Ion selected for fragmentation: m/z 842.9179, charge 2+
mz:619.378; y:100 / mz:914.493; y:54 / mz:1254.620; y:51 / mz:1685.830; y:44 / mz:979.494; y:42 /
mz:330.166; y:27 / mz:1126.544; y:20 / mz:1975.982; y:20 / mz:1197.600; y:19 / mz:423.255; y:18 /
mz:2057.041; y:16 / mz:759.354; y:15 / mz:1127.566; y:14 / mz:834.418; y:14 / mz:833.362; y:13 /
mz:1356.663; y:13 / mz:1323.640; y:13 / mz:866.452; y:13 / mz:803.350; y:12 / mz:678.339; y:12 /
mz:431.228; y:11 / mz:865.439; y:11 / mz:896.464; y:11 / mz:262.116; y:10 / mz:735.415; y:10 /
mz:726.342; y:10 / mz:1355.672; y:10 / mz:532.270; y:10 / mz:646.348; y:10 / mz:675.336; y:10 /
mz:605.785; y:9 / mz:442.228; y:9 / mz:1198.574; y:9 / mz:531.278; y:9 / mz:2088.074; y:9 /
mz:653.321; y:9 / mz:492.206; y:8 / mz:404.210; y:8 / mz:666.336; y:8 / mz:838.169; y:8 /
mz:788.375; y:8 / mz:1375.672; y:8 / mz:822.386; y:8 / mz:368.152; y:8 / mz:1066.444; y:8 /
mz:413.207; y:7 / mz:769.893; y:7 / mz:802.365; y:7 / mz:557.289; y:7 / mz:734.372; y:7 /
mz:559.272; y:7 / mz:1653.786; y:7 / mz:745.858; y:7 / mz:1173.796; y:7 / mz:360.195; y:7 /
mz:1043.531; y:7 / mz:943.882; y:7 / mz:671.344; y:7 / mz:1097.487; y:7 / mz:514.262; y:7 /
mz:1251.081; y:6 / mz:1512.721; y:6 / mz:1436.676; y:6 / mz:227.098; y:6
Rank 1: TDLTGAFNMDPVYLK [very strong]
Elemental formula: C76H117N17O24S; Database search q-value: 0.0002; Source protein: Aromatic-L-amino-acid decarboxylase (Ddc, O88533); Species: Mus musculus
Annotated peaks:
  330.166 b3
  413.207 b4-H2O
  423.255 y3
  531.278 a6
  559.272 b6
  619.378 y5
  678.339 y12++
  802.365 b8-H2O
  803.350 b8-NH3
  834.418 parent-NH3++
  865.439 y7
  979.494 y8
  1066.444 b10
  1126.544 y9
  1197.600 y10
  1254.620 y11
  1355.672 y12

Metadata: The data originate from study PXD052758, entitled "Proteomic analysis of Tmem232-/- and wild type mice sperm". The sample under study is from Mus musculus. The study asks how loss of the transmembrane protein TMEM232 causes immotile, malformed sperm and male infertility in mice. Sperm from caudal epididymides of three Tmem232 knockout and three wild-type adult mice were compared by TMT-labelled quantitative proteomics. Sample details: material: sperm from caudal epididymis; time: 8 weeks old; multiplexed genotypes: Tmem232 knockout and wild type. Enzyme used for proteolysis: trypsin. What were the spectra measured on? timsTOF Pro. Fragments with a clear isotope pattern were recalculated as singly charged ions.